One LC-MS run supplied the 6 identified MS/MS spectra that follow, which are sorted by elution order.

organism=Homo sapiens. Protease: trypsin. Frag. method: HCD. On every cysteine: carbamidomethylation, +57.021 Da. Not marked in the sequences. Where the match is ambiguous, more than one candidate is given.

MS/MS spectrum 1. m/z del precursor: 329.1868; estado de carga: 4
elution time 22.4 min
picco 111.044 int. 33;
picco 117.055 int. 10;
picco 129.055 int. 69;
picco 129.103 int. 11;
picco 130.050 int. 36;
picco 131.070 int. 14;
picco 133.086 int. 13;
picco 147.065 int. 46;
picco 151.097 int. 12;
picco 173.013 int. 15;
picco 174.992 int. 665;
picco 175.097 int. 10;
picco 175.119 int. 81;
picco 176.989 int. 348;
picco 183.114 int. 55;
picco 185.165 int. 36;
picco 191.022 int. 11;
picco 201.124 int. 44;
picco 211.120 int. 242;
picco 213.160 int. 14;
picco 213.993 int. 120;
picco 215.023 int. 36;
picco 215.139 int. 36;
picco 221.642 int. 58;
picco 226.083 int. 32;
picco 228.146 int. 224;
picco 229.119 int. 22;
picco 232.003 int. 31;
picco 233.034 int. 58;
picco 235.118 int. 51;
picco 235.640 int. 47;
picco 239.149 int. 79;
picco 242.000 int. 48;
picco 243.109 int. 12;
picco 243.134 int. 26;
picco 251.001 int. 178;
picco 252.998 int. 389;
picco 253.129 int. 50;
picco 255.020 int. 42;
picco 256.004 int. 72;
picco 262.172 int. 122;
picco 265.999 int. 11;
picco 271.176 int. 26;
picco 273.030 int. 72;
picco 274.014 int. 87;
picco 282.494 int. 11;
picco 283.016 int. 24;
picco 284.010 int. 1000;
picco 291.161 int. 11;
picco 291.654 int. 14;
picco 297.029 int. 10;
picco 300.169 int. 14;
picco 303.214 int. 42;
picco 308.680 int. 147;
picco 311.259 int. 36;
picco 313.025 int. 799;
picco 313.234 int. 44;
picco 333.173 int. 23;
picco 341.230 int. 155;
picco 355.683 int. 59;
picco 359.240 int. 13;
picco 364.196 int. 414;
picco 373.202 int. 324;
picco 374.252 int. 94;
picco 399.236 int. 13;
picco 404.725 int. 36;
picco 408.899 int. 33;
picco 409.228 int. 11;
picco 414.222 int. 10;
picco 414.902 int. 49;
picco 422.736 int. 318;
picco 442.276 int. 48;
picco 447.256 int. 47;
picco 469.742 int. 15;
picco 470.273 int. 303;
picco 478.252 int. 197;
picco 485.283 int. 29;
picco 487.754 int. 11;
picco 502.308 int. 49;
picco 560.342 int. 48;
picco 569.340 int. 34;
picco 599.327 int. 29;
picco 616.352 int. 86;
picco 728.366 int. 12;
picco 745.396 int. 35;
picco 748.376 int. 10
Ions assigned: 175.119 -> y1; 303.214 -> y2; 374.252 -> y3; 502.308 -> y4; 616.352 -> y5; 308.680 -> y5^2; 745.396 -> y6; 373.202 -> y6^2; 422.736 -> y7^2; 414.902 -> y10^3; 228.146 -> b2; 341.230 -> b3; 470.273 -> b4; 235.640 -> b4^2; 569.340 -> b5; 485.283 -> y4-17; 599.327 -> y5-17; 300.169 -> y5-17^2; 728.366 -> y6-17; 364.196 -> y6-18^2; 414.222 -> y7-17^2; 478.252 -> y8-18^2; 211.120 -> b2-17; 313.234 -> a3; 442.276 -> a4; 399.236 -> int RLE
Proposed peptides: {"ARLEVENQAKR": "confident"}
Chemical formula: C54H96N20O18
From protein: Conserved oligomeric Golgi complex subunit 5 (COG5, Q9UP83)
Precursor neutral mass: 1312.718 Da
Residues the ladder does not order: none

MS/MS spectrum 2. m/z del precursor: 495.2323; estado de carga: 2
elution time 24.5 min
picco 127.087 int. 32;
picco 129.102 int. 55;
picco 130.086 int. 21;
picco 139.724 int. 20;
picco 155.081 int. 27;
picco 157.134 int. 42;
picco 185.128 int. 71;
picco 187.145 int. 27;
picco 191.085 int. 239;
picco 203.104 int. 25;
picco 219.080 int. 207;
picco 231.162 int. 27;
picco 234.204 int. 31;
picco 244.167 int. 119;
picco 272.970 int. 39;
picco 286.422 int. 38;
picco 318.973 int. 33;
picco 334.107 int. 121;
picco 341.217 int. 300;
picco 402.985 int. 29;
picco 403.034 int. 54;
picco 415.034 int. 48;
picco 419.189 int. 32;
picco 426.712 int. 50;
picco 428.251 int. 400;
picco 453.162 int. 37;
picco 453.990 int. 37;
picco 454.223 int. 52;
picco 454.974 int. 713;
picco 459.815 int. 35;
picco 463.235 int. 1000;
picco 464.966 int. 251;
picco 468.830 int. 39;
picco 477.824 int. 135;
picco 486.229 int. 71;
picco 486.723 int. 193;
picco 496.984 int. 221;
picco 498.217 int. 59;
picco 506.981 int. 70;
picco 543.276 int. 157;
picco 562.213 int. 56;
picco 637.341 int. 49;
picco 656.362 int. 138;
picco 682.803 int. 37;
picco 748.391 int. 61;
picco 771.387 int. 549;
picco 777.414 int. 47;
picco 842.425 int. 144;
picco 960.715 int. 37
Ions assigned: 244.167 -> y2; 341.217 -> y3; 428.251 -> y4; 543.276 -> y5; 656.362 -> y6; 771.387 -> y7; 842.425 -> y8; 219.080 -> b2; 334.107 -> b3; 562.213 -> b5; 129.102 -> y1-18; 130.086 -> y1-17; 155.081 -> b2-64; 498.217 -> b5-64; 191.085 -> a2; 463.235 -> precursor-64^2; 486.229 -> precursor-18^2; 486.723 -> precursor-17^2
Proposed peptides: {"M(ox)ADLDSPPK": "confident"}
Chemical formula: C41H68N10O16S
From protein: Conserved oligomeric Golgi complex subunit 4 (COG4, Q9H9E3)
Precursor neutral mass: 988.450 Da
Residues the ladder does not order: P8-K9

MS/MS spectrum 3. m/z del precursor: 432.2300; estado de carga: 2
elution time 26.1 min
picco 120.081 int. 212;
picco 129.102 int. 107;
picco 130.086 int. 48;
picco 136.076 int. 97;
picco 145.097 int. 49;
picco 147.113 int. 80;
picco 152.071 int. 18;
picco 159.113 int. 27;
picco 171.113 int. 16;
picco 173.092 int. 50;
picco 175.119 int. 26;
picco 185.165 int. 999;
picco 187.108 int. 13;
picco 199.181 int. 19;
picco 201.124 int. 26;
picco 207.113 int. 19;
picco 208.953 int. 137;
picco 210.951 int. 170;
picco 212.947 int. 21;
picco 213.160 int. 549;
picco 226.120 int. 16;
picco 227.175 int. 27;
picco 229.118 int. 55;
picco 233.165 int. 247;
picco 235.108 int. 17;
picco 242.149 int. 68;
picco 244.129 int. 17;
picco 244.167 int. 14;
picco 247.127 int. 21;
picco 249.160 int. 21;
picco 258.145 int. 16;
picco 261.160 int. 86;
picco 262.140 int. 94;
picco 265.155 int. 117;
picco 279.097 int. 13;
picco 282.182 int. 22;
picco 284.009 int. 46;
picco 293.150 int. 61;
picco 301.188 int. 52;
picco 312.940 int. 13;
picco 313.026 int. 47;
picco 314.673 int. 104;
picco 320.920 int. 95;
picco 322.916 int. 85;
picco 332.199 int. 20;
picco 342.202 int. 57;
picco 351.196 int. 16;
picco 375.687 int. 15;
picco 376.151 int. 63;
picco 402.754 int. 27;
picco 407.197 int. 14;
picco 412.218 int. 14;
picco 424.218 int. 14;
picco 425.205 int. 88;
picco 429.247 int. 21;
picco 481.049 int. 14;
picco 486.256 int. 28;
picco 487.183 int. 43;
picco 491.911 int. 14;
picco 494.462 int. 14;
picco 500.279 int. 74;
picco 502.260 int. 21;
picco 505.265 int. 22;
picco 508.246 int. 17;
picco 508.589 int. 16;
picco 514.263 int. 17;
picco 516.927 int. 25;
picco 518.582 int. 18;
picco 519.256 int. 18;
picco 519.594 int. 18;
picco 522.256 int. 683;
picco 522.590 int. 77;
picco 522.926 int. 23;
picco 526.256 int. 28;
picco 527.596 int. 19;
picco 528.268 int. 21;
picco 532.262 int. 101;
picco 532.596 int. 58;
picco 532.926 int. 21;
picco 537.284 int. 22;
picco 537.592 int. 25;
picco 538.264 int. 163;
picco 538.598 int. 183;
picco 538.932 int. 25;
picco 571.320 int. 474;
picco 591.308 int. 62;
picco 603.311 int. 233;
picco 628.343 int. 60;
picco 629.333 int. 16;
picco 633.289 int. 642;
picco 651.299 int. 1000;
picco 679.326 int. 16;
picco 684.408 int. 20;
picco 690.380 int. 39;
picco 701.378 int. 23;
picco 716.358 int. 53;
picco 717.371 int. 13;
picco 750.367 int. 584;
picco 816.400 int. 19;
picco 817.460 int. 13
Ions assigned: 147.113 -> y1; 262.140 -> y2; 425.205 -> y3; 522.256 -> y4; 651.299 -> y5; 750.367 -> y6; 375.687 -> y6^2; 213.160 -> b2; 342.202 -> b3; 129.102 -> y1-18; 130.086 -> y1-17; 244.129 -> y2-18; 633.289 -> y5-18; 185.165 -> a2; 201.124 -> int VE-28; 229.118 -> int VE; 279.097 -> int YN(deam); 376.151 -> int PYN(deam); 136.076 -> immonium Y
Proposed peptides: {"IVEPYN(deam)K": "confident"}
Chemical formula: C40H62N8O13
From protein: Conserved oligomeric Golgi complex subunit 5 (COG5, Q9UP83)
Precursor neutral mass: 862.445 Da
Residues the ladder does not order: none

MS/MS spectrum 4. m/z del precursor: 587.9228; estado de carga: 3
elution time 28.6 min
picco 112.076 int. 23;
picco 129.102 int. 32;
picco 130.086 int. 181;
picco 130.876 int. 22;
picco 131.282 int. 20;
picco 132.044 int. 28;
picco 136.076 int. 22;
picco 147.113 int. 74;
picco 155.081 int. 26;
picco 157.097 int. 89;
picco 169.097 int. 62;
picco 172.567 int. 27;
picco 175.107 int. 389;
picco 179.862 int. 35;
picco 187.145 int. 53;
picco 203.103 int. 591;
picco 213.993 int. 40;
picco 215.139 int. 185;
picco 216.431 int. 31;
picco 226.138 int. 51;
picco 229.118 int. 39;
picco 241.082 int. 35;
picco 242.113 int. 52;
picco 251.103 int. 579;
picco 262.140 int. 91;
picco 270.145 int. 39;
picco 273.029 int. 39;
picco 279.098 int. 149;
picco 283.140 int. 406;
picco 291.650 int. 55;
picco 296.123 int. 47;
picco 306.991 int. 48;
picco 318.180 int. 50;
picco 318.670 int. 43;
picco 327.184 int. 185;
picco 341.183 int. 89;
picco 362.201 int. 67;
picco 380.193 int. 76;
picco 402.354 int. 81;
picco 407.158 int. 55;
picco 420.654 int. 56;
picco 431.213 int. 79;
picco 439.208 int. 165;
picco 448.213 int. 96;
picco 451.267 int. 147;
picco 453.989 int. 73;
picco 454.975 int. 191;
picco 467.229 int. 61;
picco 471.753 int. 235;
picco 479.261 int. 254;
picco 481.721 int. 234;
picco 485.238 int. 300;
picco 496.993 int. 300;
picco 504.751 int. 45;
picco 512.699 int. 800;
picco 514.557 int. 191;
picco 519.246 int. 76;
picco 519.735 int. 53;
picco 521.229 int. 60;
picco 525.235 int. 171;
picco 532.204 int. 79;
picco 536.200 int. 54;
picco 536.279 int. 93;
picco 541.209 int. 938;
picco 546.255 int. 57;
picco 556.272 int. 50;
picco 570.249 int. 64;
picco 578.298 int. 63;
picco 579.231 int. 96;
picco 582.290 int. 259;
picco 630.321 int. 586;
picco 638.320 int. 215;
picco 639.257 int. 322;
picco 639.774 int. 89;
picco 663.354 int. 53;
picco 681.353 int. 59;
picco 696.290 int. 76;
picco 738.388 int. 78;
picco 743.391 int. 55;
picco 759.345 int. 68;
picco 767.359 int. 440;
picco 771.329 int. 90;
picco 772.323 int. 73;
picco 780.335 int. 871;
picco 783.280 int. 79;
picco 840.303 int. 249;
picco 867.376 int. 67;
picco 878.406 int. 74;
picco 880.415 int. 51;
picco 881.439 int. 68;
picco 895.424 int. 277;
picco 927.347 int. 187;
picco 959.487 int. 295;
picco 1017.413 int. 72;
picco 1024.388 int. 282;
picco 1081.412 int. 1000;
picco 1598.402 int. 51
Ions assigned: 147.113 -> y1; 262.140 -> y2; 579.231 -> y5; 783.280 -> y7; 840.303 -> y8; 420.654 -> y8^2; 927.347 -> y9; 1024.388 -> y10; 512.699 -> y10^2; 1081.412 -> y11; 541.209 -> y11^2; 696.290 -> y14^2; 780.335 -> y16^2; 203.103 -> b2; 485.238 -> b5; 582.290 -> b6; 681.353 -> b7; 129.102 -> y1-18; 130.086 -> y1-17; 1017.413 -> y11-64; 532.204 -> y11-18^2; 771.329 -> y16-18^2; 467.229 -> b5-18; 663.354 -> b7-18; 175.107 -> a2; 155.081 -> int GP; 157.097 -> int VG; 169.097 -> int PA; 242.113 -> int GPS; 270.145 -> int TPA; 283.140 -> int PAN; 341.183 -> int VGPS; 380.193 -> int PANP; 479.261 -> int PANPV; 536.279 -> int PANPVG
Proposed peptides: {"TTPANPVGPSGGM(ox)SDDDK": "confident"}
Chemical formula: C70H112N20O31S
From protein: Conserved oligomeric Golgi complex subunit 2 (COG2, Q14746)
Precursor neutral mass: 1760.747 Da
Residues the ladder does not order: P3-A4, G12-M13, S14-D16

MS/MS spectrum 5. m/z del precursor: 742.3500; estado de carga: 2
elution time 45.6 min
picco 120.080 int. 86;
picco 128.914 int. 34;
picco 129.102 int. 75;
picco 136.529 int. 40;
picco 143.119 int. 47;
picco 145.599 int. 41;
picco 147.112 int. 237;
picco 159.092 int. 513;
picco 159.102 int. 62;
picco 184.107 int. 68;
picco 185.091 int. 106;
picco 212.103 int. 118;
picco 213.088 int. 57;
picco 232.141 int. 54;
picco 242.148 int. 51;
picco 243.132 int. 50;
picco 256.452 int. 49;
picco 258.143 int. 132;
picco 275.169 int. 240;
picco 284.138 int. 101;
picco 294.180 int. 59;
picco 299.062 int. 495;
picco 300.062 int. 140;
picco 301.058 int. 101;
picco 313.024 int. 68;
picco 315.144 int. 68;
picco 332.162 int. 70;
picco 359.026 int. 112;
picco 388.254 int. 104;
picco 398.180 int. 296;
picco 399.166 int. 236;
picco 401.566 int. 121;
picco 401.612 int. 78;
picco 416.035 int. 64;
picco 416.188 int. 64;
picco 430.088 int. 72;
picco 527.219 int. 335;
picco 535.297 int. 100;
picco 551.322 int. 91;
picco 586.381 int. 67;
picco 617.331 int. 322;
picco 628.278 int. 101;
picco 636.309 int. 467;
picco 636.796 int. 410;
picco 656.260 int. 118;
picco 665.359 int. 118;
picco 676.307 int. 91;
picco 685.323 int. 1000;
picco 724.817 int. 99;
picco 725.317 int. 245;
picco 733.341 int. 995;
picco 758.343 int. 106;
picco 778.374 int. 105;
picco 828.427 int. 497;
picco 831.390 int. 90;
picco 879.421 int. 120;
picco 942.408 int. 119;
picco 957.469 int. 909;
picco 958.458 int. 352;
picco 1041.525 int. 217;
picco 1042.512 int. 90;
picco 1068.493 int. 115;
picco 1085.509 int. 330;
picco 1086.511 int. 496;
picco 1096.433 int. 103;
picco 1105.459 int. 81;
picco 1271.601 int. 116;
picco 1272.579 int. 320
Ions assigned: 147.112 -> y1; 275.169 -> y2; 388.254 -> y3; 551.322 -> y4; 665.359 -> y5; 828.427 -> y6; 957.469 -> y7; 1086.511 -> y8; 1272.579 -> y9; 636.796 -> y9^2; 685.323 -> y10^2; 212.103 -> b2; 398.180 -> b3; 527.219 -> b4; 656.260 -> b5; 1096.433 -> b8; 129.102 -> y1-18; 258.143 -> y2-17; 1068.493 -> y8-18; 628.278 -> y9-17^2; 676.307 -> y10-18^2; 184.107 -> a2; 733.341 -> precursor-18^2; 242.148 -> int LQ; 284.138 -> int PW; 159.092 -> immonium W
Proposed peptides: {"NPWQ(deam)EYNYLQK": "confident"}
Chemical formula: C69H94N16O21
From protein: Conserved oligomeric Golgi complex subunit 7 (COG7, P83436)
Precursor neutral mass: 1482.685 Da
Residues the ladder does not order: none

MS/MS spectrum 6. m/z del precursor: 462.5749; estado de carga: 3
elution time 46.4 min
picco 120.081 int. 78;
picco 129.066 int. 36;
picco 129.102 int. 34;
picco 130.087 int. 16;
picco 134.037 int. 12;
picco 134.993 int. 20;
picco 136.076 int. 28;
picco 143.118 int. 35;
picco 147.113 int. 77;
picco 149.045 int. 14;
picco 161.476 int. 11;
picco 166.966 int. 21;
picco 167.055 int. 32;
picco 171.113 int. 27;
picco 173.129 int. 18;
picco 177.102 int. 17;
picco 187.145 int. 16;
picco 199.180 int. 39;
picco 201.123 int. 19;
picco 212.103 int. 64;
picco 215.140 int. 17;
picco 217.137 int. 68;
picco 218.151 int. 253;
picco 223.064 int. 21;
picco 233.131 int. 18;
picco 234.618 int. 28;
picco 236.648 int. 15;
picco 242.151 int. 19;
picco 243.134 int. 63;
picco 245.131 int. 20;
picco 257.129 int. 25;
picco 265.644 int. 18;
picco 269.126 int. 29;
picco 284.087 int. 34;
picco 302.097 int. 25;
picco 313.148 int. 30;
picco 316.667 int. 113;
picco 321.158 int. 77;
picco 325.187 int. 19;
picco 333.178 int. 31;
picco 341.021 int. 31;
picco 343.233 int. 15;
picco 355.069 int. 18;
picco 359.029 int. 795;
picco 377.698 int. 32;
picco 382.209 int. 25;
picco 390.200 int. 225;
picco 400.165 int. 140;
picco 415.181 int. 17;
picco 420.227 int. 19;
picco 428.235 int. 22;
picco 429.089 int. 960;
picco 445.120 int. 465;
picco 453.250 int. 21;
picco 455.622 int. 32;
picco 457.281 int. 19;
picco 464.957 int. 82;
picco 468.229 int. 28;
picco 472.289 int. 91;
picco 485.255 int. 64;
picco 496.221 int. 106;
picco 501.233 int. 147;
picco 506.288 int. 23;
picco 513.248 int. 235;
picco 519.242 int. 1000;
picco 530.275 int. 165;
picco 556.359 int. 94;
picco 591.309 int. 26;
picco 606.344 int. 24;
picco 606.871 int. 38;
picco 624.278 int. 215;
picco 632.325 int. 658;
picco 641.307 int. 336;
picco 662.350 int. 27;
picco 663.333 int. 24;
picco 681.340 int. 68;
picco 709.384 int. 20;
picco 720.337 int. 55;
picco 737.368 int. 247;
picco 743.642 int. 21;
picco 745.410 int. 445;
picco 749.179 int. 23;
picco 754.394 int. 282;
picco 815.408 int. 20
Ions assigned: 147.113 -> y1; 218.151 -> y2; 333.178 -> y3; 390.200 -> y4; 519.242 -> y5; 632.325 -> y6; 316.667 -> y6^2; 745.410 -> y7; 400.165 -> b4; 513.248 -> b5; 641.307 -> b6; 754.394 -> b7; 129.102 -> y1-18; 130.087 -> y1-17; 201.123 -> y2-17; 501.233 -> y5-18; 428.235 -> y8-18^2; 496.221 -> b5-17; 624.278 -> b6-17; 737.368 -> b7-17; 485.255 -> a5; 212.103 -> int PN; 215.140 -> int IE-28; 242.151 -> int LQ; 243.134 -> int IE; 269.126 -> int GPN; 284.087 -> int EGD-18; 302.097 -> int EGD; 325.187 -> int PNL; 382.209 -> int GPNL; 415.181 -> int IEGD; 453.250 -> int PNLQ
Proposed peptides: {"MGPNLQLIEGDAK": "confident"}
Chemical formula: C59H100N16O20S
From protein: Conserved oligomeric Golgi complex subunit 4 (COG4, Q9H9E3)
Precursor neutral mass: 1384.703 Da
Residues the ladder does not order: M1-N4